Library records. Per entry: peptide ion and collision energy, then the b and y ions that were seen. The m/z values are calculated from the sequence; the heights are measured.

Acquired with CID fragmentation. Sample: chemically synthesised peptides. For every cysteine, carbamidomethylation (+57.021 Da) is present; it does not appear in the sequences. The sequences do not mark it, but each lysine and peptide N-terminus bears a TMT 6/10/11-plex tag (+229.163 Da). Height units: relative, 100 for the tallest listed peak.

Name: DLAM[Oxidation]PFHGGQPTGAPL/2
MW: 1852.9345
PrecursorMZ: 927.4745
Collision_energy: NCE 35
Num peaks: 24
345.197 3 b1+
458.261 2 y5+
529.318 5 b3+
555.314 8 y6+
586.292 1 b9++
650.321 12 b10++
676.354 9 b4+
740.394 4 y8+
749.372 2 b12++
755.380 1 y15++
773.406 3 b5+
777.882 16 b13++
797.415 2 y9+
813.401 100 b14++
861.927 3 b15++
934.474 2 y10+
1057.534 9 b7+
1114.555 2 b8+
1171.577 2 b9+
1178.595 7 y12+
1299.635 15 b10+
1325.631 1 y13+
1509.752 2 y15+
1625.794 2 b14+

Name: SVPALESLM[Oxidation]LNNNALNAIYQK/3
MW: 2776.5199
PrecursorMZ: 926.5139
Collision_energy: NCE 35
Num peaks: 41
317.202 2 b1+
376.276 41 y1+
416.271 14 b2+
483.285 5 y6++
504.334 26 y2+
513.323 10 b3+
539.827 6 y7++
575.345 5 y8++
584.361 11 b4+
632.367 10 y9++
667.398 100 y3+
689.388 5 y10++
697.445 21 b5+
746.409 11 y11++
780.482 29 y4+
802.952 13 y12++
826.487 37 b6+
851.519 44 y5+
876.469 22 y13++
913.519 6 b7+
965.562 45 y6+
976.527 11 y15++
1026.603 21 b8+
1041.049 11 y16++
1078.646 17 y7+
1097.591 7 y17++
1133.109 2 y18++
1149.683 13 y8+
1173.639 22 b9+
1181.635 6 y19++
1231.170 3 y20++
1263.726 8 y9+
1286.723 11 b10+
1377.769 6 y10+
1400.766 5 b11+
1491.812 2 y11+
1514.809 6 b12+
1628.852 1 b13+
1699.889 2 b14+
1812.973 1 b15+
1998.053 1 b17+

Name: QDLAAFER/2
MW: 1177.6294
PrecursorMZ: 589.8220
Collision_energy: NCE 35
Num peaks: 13
175.119 10 y1+
304.162 2 y2+
358.229 12 b1+
451.230 4 y3+
473.256 100 b2+
522.267 5 y4+
593.304 2 y5+
657.377 26 b4+
706.388 90 y6+
728.414 46 b5+
821.415 22 y7+
875.482 23 b6+
1004.525 42 b7+

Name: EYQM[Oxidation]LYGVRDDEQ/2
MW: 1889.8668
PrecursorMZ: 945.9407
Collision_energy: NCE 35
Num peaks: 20
359.213 10 b1+
522.276 7 b2+
650.335 11 b3+
662.274 11 y5+
693.358 4 b9++
750.871 33 b10++
761.342 1 y6+
797.370 6 b4+
808.385 100 b11++
818.364 17 y7+
872.906 71 b12++
910.454 11 b5+
981.427 13 y8+
1073.517 11 b6+
1094.511 9 y9+
1130.539 4 b7+
1229.607 10 b8+
1241.547 4 y10+
1369.605 3 y11+
1532.669 7 y12+

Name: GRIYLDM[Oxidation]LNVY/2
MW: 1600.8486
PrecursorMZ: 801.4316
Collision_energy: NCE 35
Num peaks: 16
281.150 1 y2+
416.766 2 b5++
443.293 2 b2+
474.279 77 b6++
547.797 6 b7++
556.377 2 b3+
604.339 7 b8++
655.312 7 y5+
661.360 100 b9++
710.895 66 b10++
719.440 10 b4+
832.524 6 b5+
947.551 47 b6+
1094.587 2 b7+
1207.671 4 b8+
1321.714 4 b9+

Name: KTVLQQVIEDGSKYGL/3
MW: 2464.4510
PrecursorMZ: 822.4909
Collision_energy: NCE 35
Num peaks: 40
344.742 3 b2++
352.187 1 y3+
394.276 5 b3++
427.253 2 y6++
450.818 7 b4++
484.766 3 y7++
514.847 17 b5++
549.287 2 y8++
578.876 87 b6++
587.428 8 b1+
605.829 17 y9++
628.411 100 b7++
655.364 6 y10++
684.953 43 b8++
688.476 2 b2+
709.445 18 y4+
719.393 3 y11++
749.474 62 b9++
783.422 4 y12++
787.544 7 b3+
796.477 11 y5+
806.987 37 b10++
835.498 4 b11++
853.498 33 y6+
879.014 4 b12++
900.628 7 b4+
940.022 1 y15++
968.525 39 y7+
1028.687 8 b5+
1057.643 4 b13++
1097.568 35 y8+
1139.175 2 b14++
1156.745 9 b6+
1167.685 2 b15++
1210.652 24 y9+
1255.814 6 b7+
1309.720 6 y10+
1368.898 1 b8+
1437.779 2 y11+
1497.940 2 b9+

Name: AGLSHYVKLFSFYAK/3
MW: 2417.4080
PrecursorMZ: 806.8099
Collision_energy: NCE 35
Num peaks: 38
301.207 17 b1+
348.206 4 b5++
358.229 18 b2+
376.276 61 y1+
429.737 5 b6++
447.313 24 y2+
471.313 26 b3+
479.271 4 b7++
496.276 3 y6++
552.818 6 y7++
558.345 25 b4+
610.376 37 y3+
657.900 100 b8++
695.404 26 b5+
714.442 84 b9++
731.447 60 y8++
757.445 72 y4+
780.981 45 y9++
787.977 48 b10++
831.493 34 b11++
844.477 79 y5+
858.467 32 b6+
862.513 54 y10++
905.027 22 b12++
931.042 27 y11++
957.536 25 b7+
974.558 50 y12++
986.558 45 b13++
991.545 50 y6+
1022.077 34 b14++
1031.100 9 y13++
1059.611 34 y14++
1104.629 26 y7+
1314.793 5 b8+
1427.877 2 b9+
1461.887 4 y8+
1574.946 2 b10+
1724.019 1 y10+

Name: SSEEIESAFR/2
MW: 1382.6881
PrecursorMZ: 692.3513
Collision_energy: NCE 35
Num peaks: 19
305.153 8 y5++
317.202 12 b1+
322.187 4 y2+
393.224 5 y3+
404.234 7 b2+
480.257 100 y4+
533.277 31 b3+
534.254 4 y9++
609.299 11 y5+
662.319 65 b4+
722.383 45 y6+
775.404 37 b5+
851.426 30 y7+
904.446 96 b6+
980.468 9 y8+
991.478 21 b7+
1062.515 37 b8+
1067.500 24 y9+
1209.584 30 b9+

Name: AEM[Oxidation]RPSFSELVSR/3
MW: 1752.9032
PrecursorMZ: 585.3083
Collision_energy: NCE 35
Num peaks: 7
430.250 60 b2+
474.303 20 y4+
640.811 40 b9++
662.838 100 y11++
746.887 20 b11++
790.403 20 b12++
1021.531 20 y9+

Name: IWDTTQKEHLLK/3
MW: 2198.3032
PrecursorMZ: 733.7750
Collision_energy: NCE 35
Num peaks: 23
343.254 13 b1+
370.255 1 y4++
376.276 28 y1+
489.360 29 y2+
529.334 5 b2+
602.444 22 y3+
613.405 9 y6++
644.361 55 b3+
666.390 18 b7++
677.435 8 y7++
739.503 12 y4+
745.408 3 b4+
778.482 100 y9++
799.441 34 b9++
835.996 17 y10++
846.456 5 b5+
855.983 17 b10++
868.545 8 y5+
912.525 14 b11++
929.035 55 y11++
974.514 3 b6+
1225.803 1 y6+
1555.957 1 y9+

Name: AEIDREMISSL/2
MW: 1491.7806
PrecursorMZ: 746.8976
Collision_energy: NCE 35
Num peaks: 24
219.134 2 y2+
301.207 10 b1+
306.166 2 y3+
407.735 8 b5++
430.250 30 b2+
472.256 18 b6++
537.776 33 b7++
543.334 48 b3+
550.291 3 y5+
594.318 49 b8++
596.798 4 y10++
637.834 43 b9++
658.361 100 b4+
679.333 2 y6+
681.350 76 b10++
814.462 4 b5+
835.434 86 y7+
943.505 4 b6+
950.461 11 y8+
1063.545 22 y9+
1074.545 9 b7+
1187.629 15 b8+
1192.588 13 y10+
1274.661 3 b9+